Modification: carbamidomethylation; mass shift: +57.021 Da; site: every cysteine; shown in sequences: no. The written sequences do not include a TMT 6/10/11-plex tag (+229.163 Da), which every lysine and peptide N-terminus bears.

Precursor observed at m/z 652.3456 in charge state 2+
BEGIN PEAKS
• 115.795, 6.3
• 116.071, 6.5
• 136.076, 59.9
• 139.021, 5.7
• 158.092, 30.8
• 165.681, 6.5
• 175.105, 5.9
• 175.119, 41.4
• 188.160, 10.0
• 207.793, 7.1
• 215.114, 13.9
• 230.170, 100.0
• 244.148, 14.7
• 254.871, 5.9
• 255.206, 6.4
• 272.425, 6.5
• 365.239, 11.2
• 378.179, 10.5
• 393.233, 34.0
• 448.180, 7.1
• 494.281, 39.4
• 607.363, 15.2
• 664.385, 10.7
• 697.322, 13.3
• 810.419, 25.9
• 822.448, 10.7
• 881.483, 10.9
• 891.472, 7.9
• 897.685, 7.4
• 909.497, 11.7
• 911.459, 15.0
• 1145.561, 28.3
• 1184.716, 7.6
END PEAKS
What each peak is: 175.119 is y1+, 697.322 is y7+, 810.419 is y8+, 911.459 is y9+, 393.233 is b1+, 494.281 is b2+, 607.363 is b3+, 664.385 is b4+, 822.448 is b6+, 909.497 is b7+, 158.092 is y1-NH3+, 215.114 is y2-NH3+, 378.179 is y3-NH3+, 891.472 is b7-H2O+, 365.239 is a1+, 136.076 is immonium Y, 230.170 is whole tag
Proposed peptides:
1. YTIGTGSYGR [0.99]
Modified residues: only the fixed ones; Monoisotopic mass: 1302.6771 Da; Matched intensity: 76%; Backbone bonds with an ion: 7 of 9; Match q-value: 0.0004; Cleavage: one end was not made by the enzyme; Residues the ladder does not order: T5-G6, Y8-G9

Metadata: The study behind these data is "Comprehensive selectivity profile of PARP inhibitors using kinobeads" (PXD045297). The sample originates from Homo sapiens. The sample: material: lysate mix of HEK293, K-562, HepG2 cells and placenta; method: kinobeads pull-down, TMT labelled. Digestion protease: trypsin.